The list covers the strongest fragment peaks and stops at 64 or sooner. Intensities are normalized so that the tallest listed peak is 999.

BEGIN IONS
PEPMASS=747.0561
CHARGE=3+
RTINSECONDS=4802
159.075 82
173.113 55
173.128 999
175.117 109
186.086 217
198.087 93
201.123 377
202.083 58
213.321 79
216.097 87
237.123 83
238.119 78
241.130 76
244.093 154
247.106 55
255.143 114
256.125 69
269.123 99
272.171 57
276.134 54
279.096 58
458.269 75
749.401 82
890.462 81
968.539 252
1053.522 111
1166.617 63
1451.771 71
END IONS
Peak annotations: 890.462 y9, 1053.522 y10, 1166.617 y11, 1451.771 y14, 201.123 b2, 173.128 a2, 159.075 int. TG, 186.086 int. AN
Peptide: SLANSSDIATLIYTSGSTGRPK (confidence 60%)
Observed mass: 2238.146 Da

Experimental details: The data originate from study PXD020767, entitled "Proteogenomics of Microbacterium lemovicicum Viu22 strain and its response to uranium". Sample from Microbacterium sp. LEw-1055. Protein digestion was performed with trypsin. Source instrument: Q Exactive HF.